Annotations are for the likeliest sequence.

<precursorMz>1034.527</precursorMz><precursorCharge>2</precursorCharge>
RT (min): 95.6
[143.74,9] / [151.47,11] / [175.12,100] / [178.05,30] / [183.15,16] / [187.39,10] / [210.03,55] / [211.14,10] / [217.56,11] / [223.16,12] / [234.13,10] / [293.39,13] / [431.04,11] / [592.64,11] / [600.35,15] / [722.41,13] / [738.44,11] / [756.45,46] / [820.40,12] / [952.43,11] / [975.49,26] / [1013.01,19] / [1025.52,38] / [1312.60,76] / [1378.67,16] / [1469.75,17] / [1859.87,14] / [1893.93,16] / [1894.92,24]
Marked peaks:
- y_1, 175.12
- y_12, 1312.60
- b_2, 211.14
- b_6, 600.35
- b_7, 756.45
- b_18, 1893.93
- b_7-H2O, 738.44
- a_2, 183.15
- p-H2O(2+), 1025.52
- b_18 iso1, 1894.92
Peptide matches: {"LPFGGKRPPFGTTYGMGER": "toss-up"}

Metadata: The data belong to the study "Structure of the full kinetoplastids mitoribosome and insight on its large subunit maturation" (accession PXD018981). Species in the dataset: Leishmania tarentolae and Trypanosoma cruzi cruzi. Enzymatic digestion was performed using trypsin. Mass spectrometer: Q Exactive. Fragmentation method: HCD.